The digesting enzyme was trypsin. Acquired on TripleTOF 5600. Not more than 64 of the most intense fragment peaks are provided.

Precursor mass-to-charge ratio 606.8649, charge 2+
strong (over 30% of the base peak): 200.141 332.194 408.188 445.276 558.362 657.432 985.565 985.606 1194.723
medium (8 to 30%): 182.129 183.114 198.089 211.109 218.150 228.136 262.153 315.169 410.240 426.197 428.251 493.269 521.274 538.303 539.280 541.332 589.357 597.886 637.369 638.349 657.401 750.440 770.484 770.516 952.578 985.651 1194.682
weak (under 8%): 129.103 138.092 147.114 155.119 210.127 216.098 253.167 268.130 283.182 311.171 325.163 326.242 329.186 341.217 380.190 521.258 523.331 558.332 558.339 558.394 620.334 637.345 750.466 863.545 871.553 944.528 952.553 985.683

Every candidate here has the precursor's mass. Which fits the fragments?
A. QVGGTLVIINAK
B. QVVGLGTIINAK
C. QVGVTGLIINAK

Which one? A, QVGGTLVIINAK.

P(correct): 0.99
Fragment annotation: y1-H2O 129.103, y1 147.114, int. GGT-H2O 198.089, a2 200.141, b2-H2O 210.127, b2-NH3 211.109, int. GGT 216.098, y2 218.150, b2 228.136, b3-NH3 268.130, y3-NH3 315.169, int. LVI 326.242, int. GGTL 329.186, y3 332.194, int. IIN 341.217, b5-NH3 426.197, y4-NH3 428.251, y4 445.276, b6-H2O 538.303, b6-NH3 539.280, y5-NH3 541.332, y5 558.362, b7-H2O 637.369, b7-NH3 638.349, y6 657.432, y7 770.516, b9-H2O 863.545, y8 871.553, y10 985.606